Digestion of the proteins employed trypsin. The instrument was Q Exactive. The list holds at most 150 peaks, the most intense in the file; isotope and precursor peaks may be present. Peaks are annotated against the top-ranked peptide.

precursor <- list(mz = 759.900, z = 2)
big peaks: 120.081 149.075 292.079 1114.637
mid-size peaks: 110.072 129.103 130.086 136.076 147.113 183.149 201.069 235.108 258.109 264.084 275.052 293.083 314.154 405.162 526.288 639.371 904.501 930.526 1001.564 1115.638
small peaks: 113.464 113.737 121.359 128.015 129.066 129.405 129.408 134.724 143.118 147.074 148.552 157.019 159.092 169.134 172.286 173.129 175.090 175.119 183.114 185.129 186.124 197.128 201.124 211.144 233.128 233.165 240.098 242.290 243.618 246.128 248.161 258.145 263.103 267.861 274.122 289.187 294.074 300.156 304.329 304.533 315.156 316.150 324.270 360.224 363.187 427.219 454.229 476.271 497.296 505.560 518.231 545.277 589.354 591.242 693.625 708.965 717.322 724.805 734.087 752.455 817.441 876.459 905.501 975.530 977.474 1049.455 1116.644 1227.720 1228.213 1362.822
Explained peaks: 147.11 (y1) | 363.19 (y3) | 476.27 (y4) | 589.35 (y5) | 904.50 (y8) | 1114.64 (y10) | 1227.72 (y11) | 292.08 (b2) | 405.16 (b3) | 129.10 (y1-H2O) | 130.09 (y1-NH3) | 258.15 (y2-H2O) | 264.08 (a2) | 316.15 (internal SEV) | 427.22 (internal PISE) | 526.29 (internal PISEV) | 639.37 (internal PISEVL) | 293.08 (b2 M+1) | 905.50 (y8 M+1) | 1115.64 (y10 M+1) | 1116.64 (y10 M+2)
Putative peptide: MC[Carbamidomethyl]IPISEVLLSEK
Chance of being right: 99%
Explained intensity: 45%; Cleavages seen: 7 of 12; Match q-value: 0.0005; Observed mass: 1517.785 Da; Order taken from the database: M1-C2, P4-I5, S6-V8, S11-E12